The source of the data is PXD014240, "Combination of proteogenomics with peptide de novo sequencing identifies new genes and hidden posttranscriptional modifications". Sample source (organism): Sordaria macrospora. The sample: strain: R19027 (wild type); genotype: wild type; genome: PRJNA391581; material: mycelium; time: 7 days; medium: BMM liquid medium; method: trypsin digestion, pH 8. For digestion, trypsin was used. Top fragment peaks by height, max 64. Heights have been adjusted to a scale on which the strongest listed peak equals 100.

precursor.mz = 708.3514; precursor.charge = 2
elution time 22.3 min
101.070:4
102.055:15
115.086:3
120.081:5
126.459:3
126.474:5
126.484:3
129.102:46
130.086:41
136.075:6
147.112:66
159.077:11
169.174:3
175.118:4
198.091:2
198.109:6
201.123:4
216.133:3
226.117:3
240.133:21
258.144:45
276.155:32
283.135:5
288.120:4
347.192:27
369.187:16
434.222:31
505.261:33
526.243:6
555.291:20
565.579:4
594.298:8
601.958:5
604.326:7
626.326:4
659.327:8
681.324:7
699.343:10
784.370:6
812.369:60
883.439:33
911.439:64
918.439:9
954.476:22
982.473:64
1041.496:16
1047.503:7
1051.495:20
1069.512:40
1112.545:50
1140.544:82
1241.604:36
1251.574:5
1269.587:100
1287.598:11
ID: [-17.0265]-QTRPQSMVASAEK, probability 0.99
Precursor error: +0.6 ppm
Bonds covered: 9 of 12
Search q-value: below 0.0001
Protein: Uncharacterized protein (SMACR_01977, A0A8S8ZPR4)
Protein positions: 386-398
Neutral mass: 1414.688 Da
Residues whose order the peaks leave open: Q1-R3, P4-Q5
Ions assigned:
1269.587,b12
1140.544,b11
147.112,y1
982.473,b9
911.439,b8
812.369,b7
1112.545,a11
129.102,y1-H2O
258.144,y2-H2O
130.086,y1-NH3
1069.512,b10
883.439,a8
505.261,y5
276.155,y2
434.222,y4
347.192,y3
954.476,a9
1051.495,b10-H2O
369.187,b3
102.055,Imm-E
159.077,AS internal
699.343,parent-H2O²⁺
594.298,b5
681.324,b6
604.326,y6
1047.503,y10
784.370,a7
1251.574,b12-H2O
288.120,SAE internal
101.070,Imm-Q
226.117,PQ internal